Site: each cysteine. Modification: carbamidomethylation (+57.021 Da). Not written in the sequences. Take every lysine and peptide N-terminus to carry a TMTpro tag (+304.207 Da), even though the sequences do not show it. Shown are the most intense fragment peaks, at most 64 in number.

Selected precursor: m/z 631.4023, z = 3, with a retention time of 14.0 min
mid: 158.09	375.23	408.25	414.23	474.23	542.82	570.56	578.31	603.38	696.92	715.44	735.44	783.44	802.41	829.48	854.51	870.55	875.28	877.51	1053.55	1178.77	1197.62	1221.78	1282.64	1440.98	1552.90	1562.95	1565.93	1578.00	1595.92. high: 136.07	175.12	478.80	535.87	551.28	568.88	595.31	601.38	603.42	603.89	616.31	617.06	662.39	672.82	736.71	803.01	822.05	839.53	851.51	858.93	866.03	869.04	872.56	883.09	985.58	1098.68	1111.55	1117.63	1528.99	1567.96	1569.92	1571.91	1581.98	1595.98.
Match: GKLDALWVLLR
Reliability: confident
Chemical formula: C77[13C]14H152N18[15N]4O20; Calculated mass: 1891.1904 Da; Precursor error: -2.8 ppm; Intensity explained: 15%; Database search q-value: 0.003; Protein match: Anthrax toxin receptor 1 (ANTXR1, Q9H6X2); Position in protein: 452-462; Taxon: Homo sapiens
What each peak is:
| m/z | ion |
|---|---|
| 175.12 | y1 |
| 870.55 | y7 |
| 985.58 | y8 |
| 1098.68 | y9 |
| 603.89 | b6²⁺ |
| 696.92 | b7²⁺ |
| 803.01 | b9²⁺ |
| 158.09 | y1-NH3 |

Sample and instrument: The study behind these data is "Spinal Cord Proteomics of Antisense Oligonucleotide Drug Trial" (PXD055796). The sample under study is from Homo sapiens. The sample: run type: fraction series; material: spinal cord tissue; extract: high-pH reversed-phase peptide fraction; fraction: 58. Cleaved with trypsin. Fragmentation: HCD; instrument: Orbitrap Astral.